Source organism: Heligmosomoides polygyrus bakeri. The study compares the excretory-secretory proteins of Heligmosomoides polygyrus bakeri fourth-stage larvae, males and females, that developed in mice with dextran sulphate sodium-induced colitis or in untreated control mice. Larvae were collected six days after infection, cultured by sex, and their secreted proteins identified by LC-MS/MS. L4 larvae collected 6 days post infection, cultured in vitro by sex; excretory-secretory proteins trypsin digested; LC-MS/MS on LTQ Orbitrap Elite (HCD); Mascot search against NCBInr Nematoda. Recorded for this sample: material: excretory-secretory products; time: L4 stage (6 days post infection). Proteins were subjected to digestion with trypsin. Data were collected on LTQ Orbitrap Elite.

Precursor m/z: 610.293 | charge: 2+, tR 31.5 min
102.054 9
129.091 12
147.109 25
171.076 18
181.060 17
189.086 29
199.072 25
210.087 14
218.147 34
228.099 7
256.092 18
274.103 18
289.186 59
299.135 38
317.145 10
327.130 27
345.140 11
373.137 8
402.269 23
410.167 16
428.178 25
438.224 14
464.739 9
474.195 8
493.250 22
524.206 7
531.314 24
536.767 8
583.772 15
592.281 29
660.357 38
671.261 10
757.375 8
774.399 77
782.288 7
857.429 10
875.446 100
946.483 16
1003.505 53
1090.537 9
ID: ESGATNEEIAAK
Estimated confidence: high
PTMs: none
Chemical formula: C49H82N14O22
Calculated monoisotopic mass: 1218.5728 Da
Matched intensity: 77%
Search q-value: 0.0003
Precursor neutral mass: 1218.571 Da
Interpreted peaks:
218.147 y2
289.186 y3
402.269 y4
531.314 y5
660.357 y6
774.399 y7
875.446 y8
438.224 y8^2
946.483 y9
1003.505 y10
1090.537 y11
274.103 b3
345.140 b4
757.375 y7-NH3
857.429 y8-H2O
464.739 y9-H2O^2
493.250 y10-H2O^2
536.767 y11-H2O^2
199.072 b2-H2O
256.092 b3-H2O
327.130 b4-H2O
428.178 b5-H2O
671.261 b7-H2O
102.054 a1
189.086 a2
317.145 a4
373.137 int NEE